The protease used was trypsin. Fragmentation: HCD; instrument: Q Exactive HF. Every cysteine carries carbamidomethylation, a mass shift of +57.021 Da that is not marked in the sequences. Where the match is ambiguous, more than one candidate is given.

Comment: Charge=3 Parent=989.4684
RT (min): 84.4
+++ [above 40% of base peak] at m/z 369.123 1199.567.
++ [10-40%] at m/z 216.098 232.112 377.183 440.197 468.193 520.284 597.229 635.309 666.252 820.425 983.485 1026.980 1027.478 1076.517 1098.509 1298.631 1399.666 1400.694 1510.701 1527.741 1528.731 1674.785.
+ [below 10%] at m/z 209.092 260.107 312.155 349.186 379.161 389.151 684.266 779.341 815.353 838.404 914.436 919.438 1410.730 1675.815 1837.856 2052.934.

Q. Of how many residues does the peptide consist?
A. The peptide is 25 residues long.

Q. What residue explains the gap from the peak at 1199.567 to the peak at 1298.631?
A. The residue matching the gap of 99.064 is valine (V), residue mass 99.068.

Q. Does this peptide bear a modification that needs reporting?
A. None to report.

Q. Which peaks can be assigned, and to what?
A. 520.284 y(4), 635.309 y(5) +D, 820.425 y(7) +GK, 983.485 y(8) +Y, 1098.509 y(9) +D, 1199.567 y(10) +T, 1298.631 y(11) +V, 1399.666 y(12) +T, 1527.741 y(13) +Q, 1674.785 y(14) +F, 1837.856 y(15) +Y, 919.438 y(15)^2, 2052.934 y(17) +SQ, 1026.980 y(17)^2, 1076.517 y(18)^2 +V, 815.353 b(7), 914.436 b(8) +V, 1510.701 y(13)-NH3, 209.092 b(2)-H2O, 369.123 b(3)-H2O, 468.193 b(4)-H2O, 597.229 b(5)-H2O, 684.266 b(6)-H2O, 216.098 internal-SQ, 232.112 internal-CV-CO, 260.107 internal-CV, 349.186 internal-YGK, 377.183 internal-FQT, 379.161 internal-SQY, 389.151 internal-CVE, 1027.478 y(17)^2 13C, 1528.731 y(13) 13C

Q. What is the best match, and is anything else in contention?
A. EPCVESLVSQYFQTVTDYGKDLMEK - high, 99%

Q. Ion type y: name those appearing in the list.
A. y4, y5, y7, y8, y9, y10, y11, y12, y13, y14, y15, y17 and y18.

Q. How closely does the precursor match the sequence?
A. Since the calculated m/z is 989.4648, the error works out to +3.7 ppm.

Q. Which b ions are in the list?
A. b7 and b8.

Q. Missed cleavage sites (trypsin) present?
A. Number missed: 1, directly after K20.